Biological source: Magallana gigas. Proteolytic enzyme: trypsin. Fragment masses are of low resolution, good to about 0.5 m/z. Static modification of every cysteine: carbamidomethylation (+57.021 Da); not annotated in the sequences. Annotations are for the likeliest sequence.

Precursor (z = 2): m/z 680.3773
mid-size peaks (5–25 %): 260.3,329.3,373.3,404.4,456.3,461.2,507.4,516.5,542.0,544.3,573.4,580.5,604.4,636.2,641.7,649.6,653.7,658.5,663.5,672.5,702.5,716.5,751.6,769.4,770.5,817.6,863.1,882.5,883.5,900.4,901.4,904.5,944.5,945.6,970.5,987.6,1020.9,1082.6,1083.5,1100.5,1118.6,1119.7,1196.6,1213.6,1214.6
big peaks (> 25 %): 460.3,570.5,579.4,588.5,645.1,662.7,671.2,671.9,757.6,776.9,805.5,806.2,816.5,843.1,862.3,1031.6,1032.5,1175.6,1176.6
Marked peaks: y2 (260.3); y3 (373.3); y4 (460.3); y5 (573.4); y6 (702.5); y7 (816.5); y8 (944.5); y9 (1031.6); y9^2+ (516.5); y10 (1118.6); y11 (1175.6); y11^2+ (588.5); y12^2+ (645.1); b4 (329.3); b6 (544.3); b7 (658.5); b9 (900.4); b10 (987.6); b11 (1100.5); b12 (1213.6); b8-H2O (769.4); b9-H2O (882.5); b9-NH3 (883.5); b10-NH3 (970.5); b11-H2O (1082.6); b12-NH3 (1196.6); parent-H2O^2+ (671.2); y4 isotope (461.2); y7 isotope (817.6); b9 isotope (901.4); y8 isotope (945.6); y9 isotope (1032.5); y10 isotope (1119.7); y11 isotope (1176.6); b12 isotope (1214.6)
Peptide matches: {"ALGSSQNELSIIK": "99%"}
Modified residues: none | Precursor error: -0.4 ppm | Bond coverage: 12 of 12 | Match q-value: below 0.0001 | Measured neutral mass: 1358.740 Da